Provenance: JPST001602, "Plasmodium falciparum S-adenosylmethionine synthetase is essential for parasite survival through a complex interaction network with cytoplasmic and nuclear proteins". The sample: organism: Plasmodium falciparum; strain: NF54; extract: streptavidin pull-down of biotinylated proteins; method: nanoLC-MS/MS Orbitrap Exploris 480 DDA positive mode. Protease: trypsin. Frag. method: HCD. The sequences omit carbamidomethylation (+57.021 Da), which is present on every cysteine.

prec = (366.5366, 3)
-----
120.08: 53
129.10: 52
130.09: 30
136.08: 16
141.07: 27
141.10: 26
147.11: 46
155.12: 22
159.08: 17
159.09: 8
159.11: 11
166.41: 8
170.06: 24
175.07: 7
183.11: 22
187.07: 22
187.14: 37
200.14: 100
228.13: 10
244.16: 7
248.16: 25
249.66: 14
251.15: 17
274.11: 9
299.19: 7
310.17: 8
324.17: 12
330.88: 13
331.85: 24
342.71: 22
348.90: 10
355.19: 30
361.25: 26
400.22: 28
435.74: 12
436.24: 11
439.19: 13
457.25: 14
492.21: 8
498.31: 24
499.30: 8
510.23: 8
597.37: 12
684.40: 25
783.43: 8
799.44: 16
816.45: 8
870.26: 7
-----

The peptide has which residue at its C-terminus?
Lysine, K.

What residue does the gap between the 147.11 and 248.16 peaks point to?
A residue mass of 101.05, that of threonine (T), matches the observed gap of 101.05.

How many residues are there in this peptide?
It has 10 residues.

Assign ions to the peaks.
147.11 y1 +K, 248.16 y2 +T, 361.25 y3 +I, 498.31 y4 +H, 249.66 y4^2, 597.37 y5 +V, 299.19 y5^2, 684.40 y6 +S, 342.71 y6^2, 799.44 y7 +D, 400.22 y7^2, 435.74 y8^2 +A, 228.13 b2 +NI, 129.10 y1-18, 130.09 y1-17, 200.14 a2, 159.08 internal-AD-28, 187.07 internal-AD, 251.15 internal-HI, 274.11 internal-ADS, 324.17 internal-SVH, 439.19 internal-DSVH

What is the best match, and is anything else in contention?
NIADSVHITK
Confidence: secure, 99%

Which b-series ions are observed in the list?
b2.

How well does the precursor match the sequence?
+0.3 ppm, based on a calculated m/z of 366.5365.